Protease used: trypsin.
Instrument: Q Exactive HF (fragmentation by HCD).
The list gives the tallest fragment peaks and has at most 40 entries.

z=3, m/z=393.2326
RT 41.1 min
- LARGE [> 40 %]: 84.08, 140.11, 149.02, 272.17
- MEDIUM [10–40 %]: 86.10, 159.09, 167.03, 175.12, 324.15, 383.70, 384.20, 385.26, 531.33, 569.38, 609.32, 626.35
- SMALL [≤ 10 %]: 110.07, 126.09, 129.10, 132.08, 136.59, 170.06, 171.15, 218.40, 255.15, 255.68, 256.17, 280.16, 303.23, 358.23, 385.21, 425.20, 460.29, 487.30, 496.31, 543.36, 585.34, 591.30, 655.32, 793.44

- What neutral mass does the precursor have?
  From (m/z − 1.00728) × 3 we get 1176.676 Da.

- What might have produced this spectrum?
  * WHTK[+56.0262]K[+56.0262]LPR [very likely]

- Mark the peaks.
  L/I immonium (86.10), H immonium (110.07), y2^2 (136.59), W immonium (159.09), y1 (175.12), y2-NH3 (255.15), y2 (272.17), b2 (324.15), y3 (385.26), b3 (425.20), y7-H2O^2 (487.30), y7^2 (496.31), y4 (569.38), b4-H2O (591.30), b4 (609.32), b5 (793.44)